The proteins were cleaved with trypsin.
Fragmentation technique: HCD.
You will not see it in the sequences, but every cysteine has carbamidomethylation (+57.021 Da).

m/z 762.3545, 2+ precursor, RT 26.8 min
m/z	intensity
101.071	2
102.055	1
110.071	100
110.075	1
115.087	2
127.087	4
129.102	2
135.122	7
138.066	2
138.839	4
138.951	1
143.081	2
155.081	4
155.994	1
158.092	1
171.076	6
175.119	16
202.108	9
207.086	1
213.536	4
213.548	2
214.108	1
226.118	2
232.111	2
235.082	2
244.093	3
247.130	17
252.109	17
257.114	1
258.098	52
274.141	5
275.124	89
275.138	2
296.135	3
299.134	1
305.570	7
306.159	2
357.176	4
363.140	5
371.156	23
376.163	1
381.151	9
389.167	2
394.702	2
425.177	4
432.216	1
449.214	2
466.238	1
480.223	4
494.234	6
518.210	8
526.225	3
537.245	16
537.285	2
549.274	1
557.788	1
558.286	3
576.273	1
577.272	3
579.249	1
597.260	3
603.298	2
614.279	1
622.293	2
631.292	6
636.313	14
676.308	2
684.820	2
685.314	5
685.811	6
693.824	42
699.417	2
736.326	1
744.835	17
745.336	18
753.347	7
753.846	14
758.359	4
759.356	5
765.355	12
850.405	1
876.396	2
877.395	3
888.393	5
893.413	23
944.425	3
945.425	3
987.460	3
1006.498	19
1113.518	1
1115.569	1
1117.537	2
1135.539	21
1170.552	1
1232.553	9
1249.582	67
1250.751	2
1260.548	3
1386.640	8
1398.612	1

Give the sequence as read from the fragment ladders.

The uncharged mass of the precursor at m/z 762.3545 (2+) is 1522.694 Da.

y ladder (C-terminus first), start = water + proton (19.018):
y1 175.119: +156.101 = R
y2 306.159: +131.040 = M
y4 480.223: +174.064 = maybe S + S
y5 537.245: +57.022 = G
y6 636.313: +99.068 = V
y7 765.355: +129.042 = E
y8 893.413: +128.058 = Q
y9 1006.498: +113.085 = L/I
y10 1135.539: +129.041 = E
y11 1249.582: +114.043 = N
y12 1386.640: +137.058 = H
Last y ion to MH+: 137.06 = H

b ions read from the N-terminal end; the starting point is a proton (1.007):
b2 275.124: +274.117 = maybe H + H
b3 389.167: +114.043 = N
b4 518.210: +129.043 = E
b5 631.292: +113.082 = L/I
b6 759.356: +128.064 = Q
b7 888.393: +129.037 = E
b8 987.460: +99.067 = V

Together the steps give HHNELQEVG<174.064>MR, with each open stretch written as its mass. Each L may be isoleucine.

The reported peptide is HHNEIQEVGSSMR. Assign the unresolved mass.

174.064 Da is SS, whose residues add up to 174.064.
The whole peptide comes to 1522.695 Da, against 1522.694 measured.

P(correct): 0.99
Peak annotations:
| m/z | ion |
|---|---|
| 175.119 | y1 |
| 306.159 | y2 |
| 480.223 | y4 |
| 537.245 | y5 |
| 636.313 | y6 |
| 765.355 | y7 |
| 893.413 | y8 |
| 1006.498 | y9 |
| 1135.539 | y10 |
| 1249.582 | y11 |
| 1386.640 | y12 |
| 693.824 | y12^2+ |
| 275.124 | b2 |
| 389.167 | b3 |
| 518.210 | b4 |
| 631.292 | b5 |
| 759.356 | b6 |
| 888.393 | b7 |
| 987.460 | b8 |
| 494.234 | b8^2+ |
| 158.092 | y1-17 |
| 376.163 | y3-17 |
| 1117.537 | y10-18 |
| 1232.553 | y11-17 |
| 684.820 | y12-18^2+ |
| 685.314 | y12-17^2+ |
| 257.114 | b2-18 |
| 371.156 | b3-18 |
| 247.130 | a2 |
| 603.298 | a5 |
| 753.347 | prec-18^2+ |
| 753.846 | prec-17^2+ |
| 244.093 | internal NE |
| 252.109 | internal HN |
| 357.176 | internal NEI |
| 363.140 | internal HNE-18 |
| 381.151 | internal HNE |
| 101.071 | imm. Q |
| 102.055 | imm. E |
| 110.071 | imm. H |
| 685.811 | y12-17^2+ 13C |